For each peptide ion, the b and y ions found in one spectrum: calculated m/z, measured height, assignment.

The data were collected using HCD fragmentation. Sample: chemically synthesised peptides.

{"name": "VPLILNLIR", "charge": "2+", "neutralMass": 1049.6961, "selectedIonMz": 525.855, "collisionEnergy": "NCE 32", "ms2": {"175.119": [92, "y1"], "197.128": [277, "b2"], "288.203": [37, "y2"], "310.213": [161, "b3"], "371.253": [11, "y6++"], "401.287": [44, "y3"], "423.297": [59, "b4"], "427.795": [8, "y7++"], "476.321": [1000, "y8++"], "515.330": [291, "y4"], "536.381": [8, "b5"], "628.414": [813, "y5"], "741.498": [975, "y6"], "854.582": [694, "y7"], "951.635": [220, "y8"]}}

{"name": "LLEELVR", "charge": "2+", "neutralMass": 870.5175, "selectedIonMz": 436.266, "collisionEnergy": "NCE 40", "ms2": {"175.119": [537, "y1"], "227.175": [111, "b2"], "274.187": [115, "y2"], "387.271": [274, "y3"], "485.261": [41, "b4"], "516.314": [401, "y4"], "645.357": [1000, "y5"], "758.441": [431, "y6"]}}

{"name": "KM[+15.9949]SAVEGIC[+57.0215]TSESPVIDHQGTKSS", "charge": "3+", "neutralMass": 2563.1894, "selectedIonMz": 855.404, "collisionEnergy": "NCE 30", "ms2": {"106.050": [75, "y1"], "193.082": [233, "y2"], "276.138": [179, "b2"], "321.177": [332, "y3"], "416.715": [249, "b8++"], "434.207": [151, "b4"], "479.246": [410, "y5"], "486.741": [145, "y9++"], "533.275": [505, "b5"], "536.275": [127, "y10++"], "584.801": [640, "y11++"], "607.305": [188, "y6"], "628.318": [435, "y12++"], "662.318": [361, "b6"], "719.339": [717, "b7"], "744.363": [629, "y7"], "832.423": [1000, "b8"], "859.390": [588, "y8"], "972.474": [498, "y9"], "1168.596": [752, "y11"], "1255.628": [297, "y12"]}}

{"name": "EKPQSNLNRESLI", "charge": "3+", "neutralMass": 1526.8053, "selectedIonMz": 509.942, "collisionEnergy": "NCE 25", "ms2": {"132.102": [1000, "y1"], "245.186": [105, "y2"], "258.145": [45, "b2"], "534.283": [48, "b9++"], "570.288": [176, "b5"], "598.805": [89, "b10++"], "617.362": [75, "y5"], "635.841": [159, "y11++"], "642.321": [839, "b11++"], "684.331": [88, "b6"], "698.863": [984, "b12++"], "731.405": [298, "y6"], "844.489": [67, "y7"]}}

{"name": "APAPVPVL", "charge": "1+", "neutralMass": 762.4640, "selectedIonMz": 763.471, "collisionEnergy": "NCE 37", "ms2": {"132.102": [4, "y1"], "169.097": [837, "b2"], "231.170": [139, "y2"], "240.134": [393, "b3"], "328.223": [1000, "y3"], "337.187": [490, "b4"], "427.292": [40, "y4"], "436.255": [236, "b5"], "524.344": [38, "y5"], "533.308": [18, "b6"], "595.381": [8, "y6"], "632.377": [11, "b7"], "692.434": [5, "y7"]}}

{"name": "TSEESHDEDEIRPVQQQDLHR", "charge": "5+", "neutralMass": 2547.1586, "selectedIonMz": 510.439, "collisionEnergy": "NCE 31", "ms2": {"156.593": [47, "y2++"], "175.119": [289, "y1"], "189.087": [633, "b2"], "213.135": [195, "y3++"], "270.648": [69, "y4++"], "312.178": [367, "y2"], "334.677": [44, "y5++"], "398.707": [68, "y6++"], "425.262": [585, "y3"], "463.928": [176, "y11+++"], "506.943": [46, "y12+++"], "512.270": [55, "y8++"], "540.289": [1000, "y4"], "542.241": [87, "b14+++"], "560.797": [52, "y9++"], "668.347": [482, "y5"], "672.328": [242, "y16+++"], "701.339": [223, "y17+++"], "744.353": [254, "y18+++"], "796.406": [214, "y6"], "812.858": [69, "b14++"], "817.424": [89, "y13++"], "876.887": [69, "b15++"], "939.459": [96, "y15++"]}}

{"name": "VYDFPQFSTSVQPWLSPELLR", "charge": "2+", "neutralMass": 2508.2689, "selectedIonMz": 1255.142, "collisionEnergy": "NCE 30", "ms2": {"175.119": [139, "y1"], "288.203": [31, "y2"], "378.166": [72, "b3"], "401.287": [45, "y3"], "627.382": [444, "y5"], "714.414": [547, "y6"], "750.346": [41, "b6"], "827.499": [116, "y7"], "897.414": [73, "b7"], "1013.578": [70, "y8"], "1110.631": [1000, "y9"], "1238.689": [292, "y10"], "1337.758": [86, "y11"], "1424.790": [105, "y12"], "1525.837": [77, "y13"], "1612.869": [168, "y14"], "1759.938": [65, "y15"], "1882.901": [40, "b16"]}}

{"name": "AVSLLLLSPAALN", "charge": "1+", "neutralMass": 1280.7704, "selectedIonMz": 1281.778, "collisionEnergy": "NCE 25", "ms2": {"133.061": [11, "y1"], "246.145": [17, "y2"], "258.145": [24, "b3"], "317.182": [32, "y3"], "371.229": [142, "b4"], "388.219": [9, "y4"], "484.313": [397, "b5"], "485.272": [1000, "y5"], "572.304": [432, "y6"], "597.397": [560, "b6"], "685.388": [60, "y7"], "710.481": [261, "b7"], "797.513": [232, "b8"], "798.472": [39, "y8"], "894.566": [16, "b9"], "911.556": [14, "y9"], "965.603": [28, "b10"], "1024.640": [3, "y10"], "1036.640": [72, "b11"], "1111.672": [4, "y11"], "1149.724": [37, "b12"]}}

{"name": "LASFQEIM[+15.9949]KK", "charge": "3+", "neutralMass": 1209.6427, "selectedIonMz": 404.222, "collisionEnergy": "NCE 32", "ms2": {"147.113": [1000, "y1"], "185.128": [768, "b2"], "275.208": [623, "y2"], "422.243": [479, "y3"], "470.252": [429, "y7++"], "513.768": [727, "y8++"], "535.327": [444, "y4"], "549.287": [443, "y9++"], "664.370": [873, "y5"], "792.428": [910, "y6"]}}